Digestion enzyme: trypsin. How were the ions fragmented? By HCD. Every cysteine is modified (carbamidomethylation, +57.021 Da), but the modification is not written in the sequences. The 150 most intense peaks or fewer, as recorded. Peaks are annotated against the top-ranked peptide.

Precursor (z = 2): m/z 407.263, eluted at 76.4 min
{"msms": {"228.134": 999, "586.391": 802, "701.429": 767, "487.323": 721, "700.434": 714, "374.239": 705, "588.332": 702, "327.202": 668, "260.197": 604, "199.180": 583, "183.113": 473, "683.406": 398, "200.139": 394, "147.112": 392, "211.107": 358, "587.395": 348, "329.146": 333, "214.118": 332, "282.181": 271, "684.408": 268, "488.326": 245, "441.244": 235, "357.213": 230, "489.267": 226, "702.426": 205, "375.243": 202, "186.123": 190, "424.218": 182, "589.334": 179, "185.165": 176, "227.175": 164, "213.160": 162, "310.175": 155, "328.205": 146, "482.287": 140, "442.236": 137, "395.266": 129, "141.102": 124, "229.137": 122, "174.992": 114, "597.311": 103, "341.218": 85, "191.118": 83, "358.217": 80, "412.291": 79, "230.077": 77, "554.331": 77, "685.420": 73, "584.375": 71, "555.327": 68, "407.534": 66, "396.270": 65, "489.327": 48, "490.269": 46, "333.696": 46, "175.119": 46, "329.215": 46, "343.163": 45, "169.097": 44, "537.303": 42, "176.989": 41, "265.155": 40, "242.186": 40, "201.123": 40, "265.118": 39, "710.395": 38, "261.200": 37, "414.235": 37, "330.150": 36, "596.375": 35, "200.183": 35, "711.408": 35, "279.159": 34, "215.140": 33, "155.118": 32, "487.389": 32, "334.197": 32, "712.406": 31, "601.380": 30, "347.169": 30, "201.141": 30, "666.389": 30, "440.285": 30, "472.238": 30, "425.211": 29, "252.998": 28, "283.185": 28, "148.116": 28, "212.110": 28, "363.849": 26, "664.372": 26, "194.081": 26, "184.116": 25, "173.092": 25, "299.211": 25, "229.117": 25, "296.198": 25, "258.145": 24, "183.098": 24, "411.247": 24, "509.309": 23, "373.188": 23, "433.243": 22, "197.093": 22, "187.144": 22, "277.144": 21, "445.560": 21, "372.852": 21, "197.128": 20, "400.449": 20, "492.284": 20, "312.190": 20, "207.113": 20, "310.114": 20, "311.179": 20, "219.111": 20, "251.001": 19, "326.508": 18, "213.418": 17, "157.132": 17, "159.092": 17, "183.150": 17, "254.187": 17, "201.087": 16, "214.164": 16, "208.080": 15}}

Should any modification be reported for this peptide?
No, there is none to report.

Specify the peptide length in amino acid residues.
7 residues in total.

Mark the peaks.
147.112,y1
260.197,y2
374.239,y3
487.323,y4
586.391,y5
700.434,y6
228.134,b2
327.202,b3
440.285,b4
554.331,b5
242.186,y2-H2O
357.213,y3-NH3
683.406,y6-NH3
211.107,b2-NH3
310.175,b3-NH3
537.303,b5-NH3
200.139,a2
299.211,a3
412.291,a4
185.165,int. VI-CO
186.123,int. NV-CO
213.160,int. VI
214.118,int. NV
341.218,int. INI
441.244,int. NVIN
148.116,y1 isotope
212.110,b2-NH3 isotope
214.164,int. VI isotope
229.137,b2 isotope
261.200,y2 isotope
311.179,b3-NH3 isotope
328.205,b3 isotope
358.217,y3-NH3 isotope
375.243,y3 isotope
488.326,y4 isotope
489.327,y4 2nd isotope
587.395,y5 isotope
684.408,y6-NH3 isotope

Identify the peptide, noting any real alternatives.
LNVINIK - confident

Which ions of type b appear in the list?
b2, b3, b4 and b5.

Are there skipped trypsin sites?
Count: 0.

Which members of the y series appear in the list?
y1, y2, y3, y4, y5 and y6.

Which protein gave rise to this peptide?
Fis family transcriptional regulator (AZI86_12160, A0A150WM96, Bdellovibrio bacteriovorus), residues 304 to 310; it is shared, with other genes numbering 3.